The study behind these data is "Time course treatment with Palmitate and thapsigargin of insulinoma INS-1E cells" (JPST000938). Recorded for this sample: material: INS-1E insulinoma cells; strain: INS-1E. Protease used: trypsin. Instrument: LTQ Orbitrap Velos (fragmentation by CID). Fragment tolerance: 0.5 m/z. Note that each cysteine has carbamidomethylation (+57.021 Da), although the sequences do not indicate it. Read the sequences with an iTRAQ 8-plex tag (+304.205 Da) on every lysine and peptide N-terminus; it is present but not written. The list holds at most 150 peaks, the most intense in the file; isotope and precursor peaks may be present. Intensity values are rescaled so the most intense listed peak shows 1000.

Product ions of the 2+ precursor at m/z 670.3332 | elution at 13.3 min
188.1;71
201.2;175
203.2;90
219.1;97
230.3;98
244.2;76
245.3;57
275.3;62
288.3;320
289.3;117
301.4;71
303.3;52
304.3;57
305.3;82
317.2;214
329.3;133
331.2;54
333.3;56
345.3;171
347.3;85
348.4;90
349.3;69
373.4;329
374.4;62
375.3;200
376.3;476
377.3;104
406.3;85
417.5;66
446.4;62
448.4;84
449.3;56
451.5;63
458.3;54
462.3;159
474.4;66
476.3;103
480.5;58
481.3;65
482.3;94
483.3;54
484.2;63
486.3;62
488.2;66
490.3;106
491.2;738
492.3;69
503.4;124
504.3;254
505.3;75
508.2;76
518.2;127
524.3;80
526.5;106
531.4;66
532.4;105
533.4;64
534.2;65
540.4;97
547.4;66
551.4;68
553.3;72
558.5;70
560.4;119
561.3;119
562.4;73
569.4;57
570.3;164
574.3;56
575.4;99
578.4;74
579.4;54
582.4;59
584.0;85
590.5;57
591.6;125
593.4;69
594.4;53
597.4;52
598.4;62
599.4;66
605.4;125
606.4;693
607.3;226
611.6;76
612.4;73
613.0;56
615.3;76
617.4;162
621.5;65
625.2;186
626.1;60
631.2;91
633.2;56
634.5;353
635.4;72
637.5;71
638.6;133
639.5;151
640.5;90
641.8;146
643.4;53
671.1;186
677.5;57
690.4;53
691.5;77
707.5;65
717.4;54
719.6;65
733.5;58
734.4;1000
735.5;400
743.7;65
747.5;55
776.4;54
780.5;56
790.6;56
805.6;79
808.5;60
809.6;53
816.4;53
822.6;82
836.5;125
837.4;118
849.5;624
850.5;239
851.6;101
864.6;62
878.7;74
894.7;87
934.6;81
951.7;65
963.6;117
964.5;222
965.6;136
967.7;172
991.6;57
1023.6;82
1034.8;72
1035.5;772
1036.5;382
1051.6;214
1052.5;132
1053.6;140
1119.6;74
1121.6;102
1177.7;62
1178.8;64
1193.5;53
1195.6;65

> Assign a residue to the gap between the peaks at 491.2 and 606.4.
Observed difference: 115.2. Matching residue: aspartate (D). Residue mass: 115.0.

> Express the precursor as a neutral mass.
1338.652 Da, which is the difference m/z − 1.00728 multiplied by 2.

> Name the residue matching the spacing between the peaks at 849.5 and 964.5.
The gap comes to 115.0. The residue that fits is aspartate (D), residue mass 115.0.

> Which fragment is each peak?
y2 +LR (288.3) | y4 +GT (446.4) | y5 +G (503.4) | y7 +AC (734.4) | y8 +D (849.5) | y9 +D (964.5) | b1 +A (376.3) | b2 +D (491.2) | b3 +D (606.4) | b4 +A (677.5) | y5-17 (486.3) | y7-17 (717.4) | a1 (348.4) | a3 (578.4) | b1 isotope (377.3) | b2 isotope (492.3) | b3 isotope (607.3) | y7 isotope (735.5) | y8 isotope (850.5) | y9 isotope (965.6)

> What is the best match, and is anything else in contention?
ADDACGGTLR (almost certain, 99%)

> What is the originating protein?
CUB and Sushi multiple domains 2 (Csmd2, A0ABK0LJ80, Rattus norvegicus), residues 243 to 252.

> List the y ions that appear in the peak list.
y2, y4, y5, y7, y8 and y9.